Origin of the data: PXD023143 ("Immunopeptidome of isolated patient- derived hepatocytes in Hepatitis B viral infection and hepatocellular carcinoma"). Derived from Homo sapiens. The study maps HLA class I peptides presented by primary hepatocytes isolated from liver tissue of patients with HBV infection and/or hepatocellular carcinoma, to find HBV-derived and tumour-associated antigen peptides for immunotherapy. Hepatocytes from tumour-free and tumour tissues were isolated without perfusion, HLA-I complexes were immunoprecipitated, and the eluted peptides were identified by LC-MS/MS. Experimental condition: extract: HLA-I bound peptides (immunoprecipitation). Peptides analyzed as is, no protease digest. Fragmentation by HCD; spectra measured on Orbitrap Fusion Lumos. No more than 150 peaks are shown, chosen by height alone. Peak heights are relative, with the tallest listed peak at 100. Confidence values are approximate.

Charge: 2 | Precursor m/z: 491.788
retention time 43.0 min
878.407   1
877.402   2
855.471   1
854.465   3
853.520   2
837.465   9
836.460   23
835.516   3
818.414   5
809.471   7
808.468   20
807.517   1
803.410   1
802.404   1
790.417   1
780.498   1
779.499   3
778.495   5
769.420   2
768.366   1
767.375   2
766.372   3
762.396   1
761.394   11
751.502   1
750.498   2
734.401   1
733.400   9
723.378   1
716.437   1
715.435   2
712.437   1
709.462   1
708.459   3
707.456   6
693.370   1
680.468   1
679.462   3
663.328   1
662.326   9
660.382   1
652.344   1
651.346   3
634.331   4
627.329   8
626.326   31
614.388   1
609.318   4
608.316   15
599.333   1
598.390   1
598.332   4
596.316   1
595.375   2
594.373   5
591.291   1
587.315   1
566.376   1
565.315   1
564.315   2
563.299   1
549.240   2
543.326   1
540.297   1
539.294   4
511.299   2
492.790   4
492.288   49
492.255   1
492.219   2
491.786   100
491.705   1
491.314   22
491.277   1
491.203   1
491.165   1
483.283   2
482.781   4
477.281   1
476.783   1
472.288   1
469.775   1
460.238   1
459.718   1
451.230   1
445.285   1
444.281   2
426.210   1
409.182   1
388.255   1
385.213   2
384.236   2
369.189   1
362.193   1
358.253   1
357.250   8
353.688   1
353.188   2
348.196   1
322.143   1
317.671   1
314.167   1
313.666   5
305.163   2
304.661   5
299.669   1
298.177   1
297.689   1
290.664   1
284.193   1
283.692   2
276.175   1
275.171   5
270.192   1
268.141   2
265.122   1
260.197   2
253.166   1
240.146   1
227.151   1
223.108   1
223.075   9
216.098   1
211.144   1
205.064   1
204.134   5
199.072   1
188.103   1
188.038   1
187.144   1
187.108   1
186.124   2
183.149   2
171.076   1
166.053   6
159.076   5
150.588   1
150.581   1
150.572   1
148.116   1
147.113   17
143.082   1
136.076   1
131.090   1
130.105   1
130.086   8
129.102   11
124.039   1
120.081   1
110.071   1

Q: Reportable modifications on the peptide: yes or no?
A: Yes, it carries cyclisation to pyroglutamate on the N-terminus.

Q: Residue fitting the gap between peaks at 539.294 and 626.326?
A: Difference 87.032, in line with serine (S) (residue mass 87.032).

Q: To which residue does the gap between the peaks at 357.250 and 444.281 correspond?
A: Gap: 87.031 | Match: serine (S) | Residue mass: 87.032

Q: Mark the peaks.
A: 147.11 -> y1 +K; 260.20 -> y2 +L; 357.25 -> y3 +P; 444.28 -> y4 +S; 614.39 -> y6 +GL; 715.44 -> y7 +T; 268.14 -> b2 +[-17.0265]-QR; 369.19 -> b3 +T; 426.21 -> b4 +G; 539.29 -> b5 +L; 626.33 -> b6 +S; 313.67 -> b6++; 723.38 -> b7 +P; 362.19 -> b7++; 836.46 -> b8 +L; 129.10 -> y1-H2O; 130.09 -> y1-NH3; 853.52 -> y8-H2O; 409.18 -> b4-NH3; 608.32 -> b6-H2O; 304.66 -> b6-H2O++; 353.19 -> b7-H2O++; 240.15 -> a2; 511.30 -> a5; 598.33 -> a6; 808.47 -> a8; 482.78 -> precursor-H2O++; 491.79 -> precursor++; 159.08 -> internal TG; 183.15 -> internal PL-CO; 211.14 -> internal PL; 298.18 -> internal LSP; 130.11 -> y1-H2O isotope; 131.09 -> y1-NH3 isotope; 148.12 -> y1 isotope; 305.16 -> b6-H2O++ isotope; 314.17 -> b6++ isotope; 353.69 -> b7-H2O++ isotope; 358.25 -> y3 isotope; 445.29 -> y4 isotope; 483.28 -> precursor-H2O++ isotope; 492.29 -> precursor++ isotope; 492.79 -> precursor++ 2nd isotope; 540.30 -> b5 isotope; 599.33 -> a6 isotope; 609.32 -> b6-H2O isotope; 627.33 -> b6 isotope; 716.44 -> y7 isotope; 809.47 -> a8 isotope; 837.47 -> b8 isotope

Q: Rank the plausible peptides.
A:
* [-17.0265]-QRTGLSPLK: 99%
Likely interfering peptide: LRNPLIAGK (2+, m/z 491.31): 204.13 -> y2; 270.19 -> b2; 275.17 -> y3; 384.24 -> b3; 388.26 -> y4; 594.37 -> b5; 598.39 -> y6; 707.46 -> b6; 712.44 -> y7; 778.50 -> b7; 835.52 -> b8